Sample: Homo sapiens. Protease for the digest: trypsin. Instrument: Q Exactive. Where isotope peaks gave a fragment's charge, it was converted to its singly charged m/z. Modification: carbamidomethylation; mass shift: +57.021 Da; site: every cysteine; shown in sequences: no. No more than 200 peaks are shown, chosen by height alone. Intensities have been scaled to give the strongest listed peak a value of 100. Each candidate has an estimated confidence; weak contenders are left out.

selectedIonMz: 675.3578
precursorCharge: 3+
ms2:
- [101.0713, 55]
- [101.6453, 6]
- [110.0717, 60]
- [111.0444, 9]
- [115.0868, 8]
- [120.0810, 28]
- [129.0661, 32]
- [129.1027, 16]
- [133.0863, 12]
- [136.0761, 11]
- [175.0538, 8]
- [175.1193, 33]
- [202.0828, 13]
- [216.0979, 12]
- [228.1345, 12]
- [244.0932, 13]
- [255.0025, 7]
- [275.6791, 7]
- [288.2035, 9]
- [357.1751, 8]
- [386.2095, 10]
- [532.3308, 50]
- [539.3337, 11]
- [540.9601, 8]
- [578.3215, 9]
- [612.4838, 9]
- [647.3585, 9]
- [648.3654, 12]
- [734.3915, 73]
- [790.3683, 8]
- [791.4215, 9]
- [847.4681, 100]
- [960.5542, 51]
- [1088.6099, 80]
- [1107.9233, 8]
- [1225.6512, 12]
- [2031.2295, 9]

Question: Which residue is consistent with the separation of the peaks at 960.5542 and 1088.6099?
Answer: Spacing 128.0557 -> glutamine (Q), residue mass 128.0586.

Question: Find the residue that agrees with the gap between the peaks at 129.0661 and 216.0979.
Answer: The gap amounts to 87.0318; the matching residue is serine (S) at residue mass 87.0320.

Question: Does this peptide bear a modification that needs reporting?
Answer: No.

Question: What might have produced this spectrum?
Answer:
#1 GASNLNELHQLLSDIMIR (0.99)

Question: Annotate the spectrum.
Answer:
ion	m/z
a2	101.0713
Imm-H	110.0717
b2	129.0661
y1	175.1193
int. SN	202.0828
b3	216.0979
int. NL	228.1345
int. NE	244.0932
y2	288.2035
int. LNE	357.1751
y4	532.3308
y5	647.3585
y6	734.3915
y13 2+	791.4215
y7	847.4681
y8	960.5542
y9	1088.6099
y10	1225.6512

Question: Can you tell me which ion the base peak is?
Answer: m/z 847.4681 is y7: the last 7 residues (LSDIMIR), charge 1+.

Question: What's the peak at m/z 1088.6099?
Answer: The ion y9 accounts for m/z 1088.6099: the last 9 residues (QLLSDIMIR), charge 1+.

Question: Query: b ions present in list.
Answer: b2 and b3.